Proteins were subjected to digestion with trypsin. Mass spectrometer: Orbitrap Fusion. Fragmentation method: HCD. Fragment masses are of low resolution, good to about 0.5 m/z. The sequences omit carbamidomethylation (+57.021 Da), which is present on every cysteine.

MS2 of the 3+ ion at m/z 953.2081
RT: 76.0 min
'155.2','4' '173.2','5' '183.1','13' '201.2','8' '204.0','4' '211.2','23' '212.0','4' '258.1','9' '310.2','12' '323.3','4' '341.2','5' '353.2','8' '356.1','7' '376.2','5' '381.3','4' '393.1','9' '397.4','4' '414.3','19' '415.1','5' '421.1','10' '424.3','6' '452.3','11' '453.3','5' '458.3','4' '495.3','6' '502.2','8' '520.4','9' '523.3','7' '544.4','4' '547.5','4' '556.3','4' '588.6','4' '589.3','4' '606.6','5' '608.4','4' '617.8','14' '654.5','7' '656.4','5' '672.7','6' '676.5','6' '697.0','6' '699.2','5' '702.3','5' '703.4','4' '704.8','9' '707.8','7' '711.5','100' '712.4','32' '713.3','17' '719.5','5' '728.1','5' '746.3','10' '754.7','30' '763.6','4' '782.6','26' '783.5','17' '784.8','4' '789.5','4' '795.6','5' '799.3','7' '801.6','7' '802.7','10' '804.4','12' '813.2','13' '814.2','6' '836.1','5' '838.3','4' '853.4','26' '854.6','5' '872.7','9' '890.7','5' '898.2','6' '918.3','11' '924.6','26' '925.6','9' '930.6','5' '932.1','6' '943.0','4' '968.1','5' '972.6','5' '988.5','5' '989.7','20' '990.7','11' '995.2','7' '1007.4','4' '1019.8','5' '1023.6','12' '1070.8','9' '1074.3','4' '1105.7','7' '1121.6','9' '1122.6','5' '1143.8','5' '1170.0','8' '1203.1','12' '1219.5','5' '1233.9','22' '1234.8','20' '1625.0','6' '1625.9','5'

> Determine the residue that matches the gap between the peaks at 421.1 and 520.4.
The gap comes to 99.3. The residue that fits is valine (V), residue mass 99.1.

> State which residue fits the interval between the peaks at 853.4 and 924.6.
Observed 71.2, residue mass 71.0, matched to alanine (A).

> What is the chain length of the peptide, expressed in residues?
Residues: 29.

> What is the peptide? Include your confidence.
SLGYVAQNRPGPAITVPLVAAAPTVPAAR (near certain, 99%)

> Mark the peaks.
a2 (173.2), b2 (201.2), b4++ (211.2), b3 (258.1), y4 (414.3), b4 (421.1), b5 (520.4), y13++ (617.8), b13++ (656.4), y7 (711.5), y7 isotope (712.4), b7 (719.5), b15-H2O++ (754.7), b15++ (763.6), y8 (782.6), y8 isotope (783.5), b16++ or y25+++ (813.2), y9 (853.4), y9 isotope (854.6), b18++ (918.3), y10 (924.6), y10 isotope (925.6), b9-NH3 (972.6), b9 (989.7), b9 isotope (990.7), y11 (1023.6), b22++ (1074.3), b11 (1143.8), y25++ (1219.5), y13 (1233.9), y13 isotope (1234.8), b16 (1625.0), b16 isotope (1625.9)

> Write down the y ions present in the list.
y4, y7, y8, y9, y10, y11, y13 and y25.

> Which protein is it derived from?
Helicase C-terminal domain-containing protein (TK0001_0940, A0A2N9AJX8), residues 811 to 839.